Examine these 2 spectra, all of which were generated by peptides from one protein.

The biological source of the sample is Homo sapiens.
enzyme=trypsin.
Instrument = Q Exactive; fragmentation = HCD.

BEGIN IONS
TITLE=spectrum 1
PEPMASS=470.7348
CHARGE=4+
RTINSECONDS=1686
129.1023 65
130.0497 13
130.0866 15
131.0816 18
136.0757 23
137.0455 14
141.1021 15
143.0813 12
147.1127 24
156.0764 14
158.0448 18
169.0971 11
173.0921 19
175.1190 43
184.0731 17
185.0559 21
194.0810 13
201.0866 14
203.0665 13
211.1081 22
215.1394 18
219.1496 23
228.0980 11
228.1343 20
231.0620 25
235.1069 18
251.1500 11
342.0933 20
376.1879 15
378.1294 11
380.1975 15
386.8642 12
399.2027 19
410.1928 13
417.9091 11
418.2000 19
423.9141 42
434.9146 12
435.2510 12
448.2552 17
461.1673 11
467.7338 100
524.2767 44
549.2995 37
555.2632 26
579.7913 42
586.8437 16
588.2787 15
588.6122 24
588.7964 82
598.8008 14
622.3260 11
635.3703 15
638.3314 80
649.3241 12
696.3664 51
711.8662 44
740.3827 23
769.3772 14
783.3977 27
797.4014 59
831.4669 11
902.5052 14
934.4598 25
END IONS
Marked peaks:
  175.12 y1
  418.20 y3
  555.26 y4
  740.38 y5
  797.40 y6
  399.20 y6 2+
  934.46 y7
  467.73 y7 2+
  524.28 y8 2+
  588.80 y9 2+
  638.33 y10 2+
  711.87 y11 2+
  769.38 y12 2+
  228.13 b2
  579.79 y9-H2O 2+
  211.11 b2-NH3
  203.07 internal DD-CO
  231.06 internal DD
  251.15 internal IH
  376.19 internal FVE
  378.13 internal DDF
Possible sequences:
1. VQDDFVEIHGK(cam)HNER | 0.85

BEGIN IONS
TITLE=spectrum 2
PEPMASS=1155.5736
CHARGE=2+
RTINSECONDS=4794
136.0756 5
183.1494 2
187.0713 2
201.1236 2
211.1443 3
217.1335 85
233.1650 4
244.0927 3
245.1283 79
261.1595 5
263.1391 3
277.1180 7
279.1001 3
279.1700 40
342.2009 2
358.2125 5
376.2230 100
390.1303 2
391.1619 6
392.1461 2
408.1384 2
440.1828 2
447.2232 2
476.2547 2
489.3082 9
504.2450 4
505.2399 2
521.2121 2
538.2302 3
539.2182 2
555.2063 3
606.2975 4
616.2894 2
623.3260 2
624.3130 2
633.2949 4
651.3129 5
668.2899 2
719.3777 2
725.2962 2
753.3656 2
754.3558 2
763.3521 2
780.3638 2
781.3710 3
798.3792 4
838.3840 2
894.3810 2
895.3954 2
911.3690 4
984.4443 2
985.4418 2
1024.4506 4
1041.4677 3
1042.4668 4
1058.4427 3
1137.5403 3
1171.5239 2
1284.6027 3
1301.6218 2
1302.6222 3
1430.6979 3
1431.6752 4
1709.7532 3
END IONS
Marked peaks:
  279.17 y2
  376.22 y3
  489.31 y4
  261.16 b2
  504.25 b4
  651.31 b5
  798.38 b6
  984.44 b8
  1041.47 b9
  1301.62 b11
  358.21 y3-H2O
  780.36 b6-H2O
  838.38 b7-NH3
  1284.60 b11-NH3
  233.17 a2
  183.15 internal LP-CO
  187.07 internal GE
  211.14 internal LP
  217.13 internal PF-CO
  244.09 internal DQ
  245.13 internal PF
  277.12 internal FE
  342.20 internal DLL
  390.13 internal EYD-H2O
  391.16 internal FDQ
  408.14 internal EYD
  440.18 internal FEY
  447.22 internal EGLF
  538.23 internal FDQF
  555.21 internal FEYD
  136.08 imm(Y)
  985.44 b8 isotope
  1042.47 b9 isotope
  1302.62 b11 isotope
Possible sequences:
1. LFDQFFGEGLFEYDLLPFL | 0.99

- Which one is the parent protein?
  Alpha-crystallin A chain (CRYAA, P02489).

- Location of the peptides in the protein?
  LFDQFFGEGLFEYDLLPFL (22-40), VQDDFVEIHGKHNER (89-103).

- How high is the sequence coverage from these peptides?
  They cover 20% of the protein, 34 of its 173 residues.